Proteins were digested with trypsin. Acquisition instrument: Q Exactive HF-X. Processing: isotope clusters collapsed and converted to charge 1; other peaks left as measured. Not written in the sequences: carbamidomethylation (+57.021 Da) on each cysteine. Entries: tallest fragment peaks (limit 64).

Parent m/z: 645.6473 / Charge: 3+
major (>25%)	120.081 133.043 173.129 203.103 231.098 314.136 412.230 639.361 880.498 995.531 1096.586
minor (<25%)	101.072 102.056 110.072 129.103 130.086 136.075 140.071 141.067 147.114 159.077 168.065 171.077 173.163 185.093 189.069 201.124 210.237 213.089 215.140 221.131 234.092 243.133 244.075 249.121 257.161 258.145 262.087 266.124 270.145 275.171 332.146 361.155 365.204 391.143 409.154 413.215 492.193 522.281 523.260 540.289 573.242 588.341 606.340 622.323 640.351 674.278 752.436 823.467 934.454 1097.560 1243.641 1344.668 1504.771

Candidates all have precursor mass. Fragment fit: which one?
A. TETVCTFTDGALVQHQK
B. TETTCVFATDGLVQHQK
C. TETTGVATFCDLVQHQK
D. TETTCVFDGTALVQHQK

A
The b and y ion matches total 15 for A, 11 for B, 8 for C and 12 for D.

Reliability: 99%
Peak identities: 101.072 [imm. Q], 102.056 [imm. E], 110.072 [imm. H], 120.081 [imm. F], 129.103 [y1-H2O], 130.086 [y1-NH3], 133.043 [imm. C(cam)], 147.114 [y1], 173.129 [internal TV-CO], 201.124 [internal TV], 203.103 [a2], 213.089 [b2-H2O], 231.098 [b2], 234.092 [internal CT-CO], 244.075 [internal CT-H2O], 249.121 [internal TF], 257.161 [y2-H2O], 258.145 [y2-NH3], 262.087 [internal CT], 266.124 [internal QH], 275.171 [y2], 314.136 [b3-H2O], 332.146 [b3], 361.155 [internal TVC], 391.143 [internal CTF-H2O], 409.154 [internal CTF], 412.230 [y3], 522.281 [y4-H2O], 523.260 [y4-NH3], 540.289 [y4], 573.242 [b5-H2O], 622.323 [y11++], 639.361 [y5], 674.278 [b6-H2O], 752.436 [y6], 823.467 [y7], 880.498 [y8], 995.531 [y9], 1096.586 [y10], 1243.641 [y11], 1344.668 [y12]